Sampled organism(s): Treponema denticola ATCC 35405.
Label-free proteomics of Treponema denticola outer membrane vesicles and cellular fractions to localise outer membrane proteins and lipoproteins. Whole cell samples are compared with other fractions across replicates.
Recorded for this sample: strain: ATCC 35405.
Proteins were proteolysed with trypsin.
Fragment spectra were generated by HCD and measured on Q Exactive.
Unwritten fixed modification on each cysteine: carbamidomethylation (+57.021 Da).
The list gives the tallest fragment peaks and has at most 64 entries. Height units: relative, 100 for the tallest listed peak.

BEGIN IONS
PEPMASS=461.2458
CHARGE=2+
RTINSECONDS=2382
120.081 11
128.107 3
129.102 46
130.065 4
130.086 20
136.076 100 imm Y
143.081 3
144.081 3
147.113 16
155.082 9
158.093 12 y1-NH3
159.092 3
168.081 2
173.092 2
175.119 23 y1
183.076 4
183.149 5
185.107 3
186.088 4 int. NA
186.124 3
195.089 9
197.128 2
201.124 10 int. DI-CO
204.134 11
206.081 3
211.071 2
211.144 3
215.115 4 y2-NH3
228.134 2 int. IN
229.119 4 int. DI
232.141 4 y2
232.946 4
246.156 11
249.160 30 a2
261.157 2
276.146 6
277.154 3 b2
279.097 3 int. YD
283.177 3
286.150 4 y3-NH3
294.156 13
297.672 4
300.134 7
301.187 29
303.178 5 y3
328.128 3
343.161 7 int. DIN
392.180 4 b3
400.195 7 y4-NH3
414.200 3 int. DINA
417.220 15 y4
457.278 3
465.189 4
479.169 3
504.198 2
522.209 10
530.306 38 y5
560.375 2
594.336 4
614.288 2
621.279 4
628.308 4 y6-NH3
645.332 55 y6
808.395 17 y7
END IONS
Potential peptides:
1. LYDINAGR	0.99
Molecular formula: C40H64N12O13
Mass error: +5.9 ppm
Cleavages seen: 7 of 7
Protein match: TPR domain protein (TDE_1342, Q73N14)
Precursor neutral mass: 920.477 Da